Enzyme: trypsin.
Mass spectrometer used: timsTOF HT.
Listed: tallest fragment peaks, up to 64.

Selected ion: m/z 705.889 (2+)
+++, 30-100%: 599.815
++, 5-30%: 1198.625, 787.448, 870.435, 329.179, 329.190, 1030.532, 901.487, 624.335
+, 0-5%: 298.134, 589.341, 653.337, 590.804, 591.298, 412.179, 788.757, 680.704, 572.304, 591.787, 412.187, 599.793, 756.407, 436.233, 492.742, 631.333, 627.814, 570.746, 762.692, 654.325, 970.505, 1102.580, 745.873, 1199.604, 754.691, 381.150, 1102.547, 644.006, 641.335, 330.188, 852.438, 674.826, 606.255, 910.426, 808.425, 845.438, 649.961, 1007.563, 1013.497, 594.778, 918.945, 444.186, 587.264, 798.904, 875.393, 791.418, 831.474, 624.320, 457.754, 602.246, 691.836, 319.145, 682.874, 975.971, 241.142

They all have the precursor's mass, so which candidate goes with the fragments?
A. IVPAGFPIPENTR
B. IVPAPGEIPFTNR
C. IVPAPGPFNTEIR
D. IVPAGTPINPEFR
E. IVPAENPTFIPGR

IVPAENPTFIPGR, choice E. The counts of b and y ions that match are 3 for A, 3 for B, 3 for C, 3 for D and 8 for E.

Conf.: 99%
Fragment matches:
- 329.19: y(3)
- 589.34: y(5)
- 787.45: y(7)
- 901.49: y(8)
- 1030.53: y(9)
- 1198.63: y(11)
- 599.82: y(11)²⁺
- 624.34: b(6)
- 1013.50: y(9)-NH3
- 590.80: y(11)-H2O²⁺
- 591.30: y(11)-NH3²⁺